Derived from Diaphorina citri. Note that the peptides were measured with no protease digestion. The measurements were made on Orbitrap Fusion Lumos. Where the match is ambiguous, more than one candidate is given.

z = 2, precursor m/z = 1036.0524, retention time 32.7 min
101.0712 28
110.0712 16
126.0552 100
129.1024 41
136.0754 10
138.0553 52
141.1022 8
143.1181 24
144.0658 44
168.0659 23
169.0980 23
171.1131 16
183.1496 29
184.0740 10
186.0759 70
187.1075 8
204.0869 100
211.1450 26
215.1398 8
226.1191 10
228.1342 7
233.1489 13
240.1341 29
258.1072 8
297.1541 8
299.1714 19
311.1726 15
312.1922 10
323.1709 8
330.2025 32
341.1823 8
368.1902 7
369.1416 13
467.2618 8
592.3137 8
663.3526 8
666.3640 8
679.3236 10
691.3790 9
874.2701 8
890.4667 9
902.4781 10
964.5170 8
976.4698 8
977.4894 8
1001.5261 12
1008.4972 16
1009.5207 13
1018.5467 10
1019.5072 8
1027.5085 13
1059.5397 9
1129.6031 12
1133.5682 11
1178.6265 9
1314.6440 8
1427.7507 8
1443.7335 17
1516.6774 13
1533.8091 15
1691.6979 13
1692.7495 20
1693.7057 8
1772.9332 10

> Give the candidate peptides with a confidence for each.
GIQPAAAGVQAVHVQGQEPLT
Chance of being right: 99%

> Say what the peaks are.
y2 (233.1489), y3 (330.2025), y9 (1008.4972), y11 (1178.6265), y15 (1533.8091), y18 (1772.9332), b2 (171.1131), b3 (299.1714), b5 (467.2618), b8 (666.3640), b11 (964.5170), b15 (1427.7507), y2-H2O (215.1398), y3-H2O (312.1922), b7-NH3 (592.3137), a2 (143.1181), immonium Q (101.0712), immonium H (110.0712)

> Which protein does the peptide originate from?
Polyadenylate-binding protein 4 (LOC103511827, A0A1S3D5F4), residues 202 to 222.

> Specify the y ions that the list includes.
y2, y3, y9, y11, y15 and y18.